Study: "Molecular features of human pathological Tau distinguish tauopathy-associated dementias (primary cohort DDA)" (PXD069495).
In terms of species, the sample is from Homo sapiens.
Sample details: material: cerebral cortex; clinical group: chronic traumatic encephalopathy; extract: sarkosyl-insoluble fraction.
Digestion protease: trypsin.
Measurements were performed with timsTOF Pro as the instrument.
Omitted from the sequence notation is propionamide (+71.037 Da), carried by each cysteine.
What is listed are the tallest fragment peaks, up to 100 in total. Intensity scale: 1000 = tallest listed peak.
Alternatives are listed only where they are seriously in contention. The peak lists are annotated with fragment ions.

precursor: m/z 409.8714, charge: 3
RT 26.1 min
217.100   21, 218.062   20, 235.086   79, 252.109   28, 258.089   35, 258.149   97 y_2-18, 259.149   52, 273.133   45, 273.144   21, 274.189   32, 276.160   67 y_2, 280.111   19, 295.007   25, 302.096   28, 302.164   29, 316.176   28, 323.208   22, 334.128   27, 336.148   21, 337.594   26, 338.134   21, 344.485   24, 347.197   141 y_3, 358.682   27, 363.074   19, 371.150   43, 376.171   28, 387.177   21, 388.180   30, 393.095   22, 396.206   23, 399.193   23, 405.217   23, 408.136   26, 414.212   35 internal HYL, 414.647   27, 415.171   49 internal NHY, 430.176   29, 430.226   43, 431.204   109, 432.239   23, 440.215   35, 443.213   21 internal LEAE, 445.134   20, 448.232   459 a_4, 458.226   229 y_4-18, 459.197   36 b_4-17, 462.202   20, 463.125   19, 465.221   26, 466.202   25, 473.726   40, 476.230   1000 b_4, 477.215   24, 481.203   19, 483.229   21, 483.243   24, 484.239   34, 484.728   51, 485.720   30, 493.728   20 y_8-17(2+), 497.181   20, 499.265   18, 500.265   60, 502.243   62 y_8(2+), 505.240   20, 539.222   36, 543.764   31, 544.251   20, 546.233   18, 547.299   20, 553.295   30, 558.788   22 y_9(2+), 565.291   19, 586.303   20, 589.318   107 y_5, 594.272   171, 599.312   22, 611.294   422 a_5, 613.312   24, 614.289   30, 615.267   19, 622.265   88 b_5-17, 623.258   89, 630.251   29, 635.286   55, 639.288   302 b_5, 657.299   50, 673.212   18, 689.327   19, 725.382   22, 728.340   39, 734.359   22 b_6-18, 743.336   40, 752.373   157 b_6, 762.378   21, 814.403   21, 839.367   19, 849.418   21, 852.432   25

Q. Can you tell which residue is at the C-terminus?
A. K (lysine).

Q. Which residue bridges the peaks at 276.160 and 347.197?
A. A residue mass of 71.037, that of alanine (A), matches the observed gap of 71.037.

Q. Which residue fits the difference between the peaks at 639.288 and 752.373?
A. The difference is 113.085, which corresponds to leucine or isoleucine (L/I), residue mass 113.084.

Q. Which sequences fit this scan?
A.
1. [-18.0106]-ELNHYLEAEK | 85%

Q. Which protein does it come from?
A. Rab GTPase-binding effector protein 1 (RABEP1, Q15276), residues 219 to 228.

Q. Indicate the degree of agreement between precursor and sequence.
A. The calculated m/z comes out at 409.8717, for an error of -0.6 ppm.

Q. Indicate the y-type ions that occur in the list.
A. y2, y3, y5, y8 and y9.

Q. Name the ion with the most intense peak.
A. The peak at m/z 476.230 is b_4: the first 4 residues (ELNH), charge 1+.